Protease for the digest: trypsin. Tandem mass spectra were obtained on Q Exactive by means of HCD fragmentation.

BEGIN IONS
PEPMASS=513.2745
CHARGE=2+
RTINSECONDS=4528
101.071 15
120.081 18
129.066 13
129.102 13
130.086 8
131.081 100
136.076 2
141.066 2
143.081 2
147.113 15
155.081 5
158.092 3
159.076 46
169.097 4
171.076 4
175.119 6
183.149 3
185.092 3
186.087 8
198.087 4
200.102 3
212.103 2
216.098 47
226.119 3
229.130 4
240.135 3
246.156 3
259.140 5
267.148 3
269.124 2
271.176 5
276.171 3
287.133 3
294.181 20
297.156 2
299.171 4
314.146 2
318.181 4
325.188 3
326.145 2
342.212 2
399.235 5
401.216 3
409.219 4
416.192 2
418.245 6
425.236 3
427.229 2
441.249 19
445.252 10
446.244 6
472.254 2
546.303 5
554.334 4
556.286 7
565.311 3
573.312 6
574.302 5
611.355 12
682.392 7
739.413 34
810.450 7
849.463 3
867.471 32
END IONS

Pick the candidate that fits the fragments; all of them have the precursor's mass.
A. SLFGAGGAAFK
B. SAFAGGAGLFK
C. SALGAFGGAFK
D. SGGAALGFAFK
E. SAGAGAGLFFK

Option E.

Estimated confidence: 99%
Marked peaks: a2 (131.081) | b3 (216.098) | b2 (159.076) | y7 (739.413) | y9 (867.471) | y2 (294.181) | y3 (441.249) | imm. F (120.081) | y1 (147.113) | internal AG-CO (101.071) | internal AG (129.066) | y1-H2O (129.102) | y5 (611.355) | y1-NH3 (130.086) | internal GAG (186.087) | y6 (682.392) | y8 (810.450) | a4 (259.140) | internal GAGL (299.171) | internal GLF (318.181) | b3-H2O (198.087) | y4 (554.334) | b4 (287.133) | internal AGA (200.102) | y2-H2O (276.171) | b5-H2O (326.145) | b4-H2O (269.124) | b2-H2O (141.066)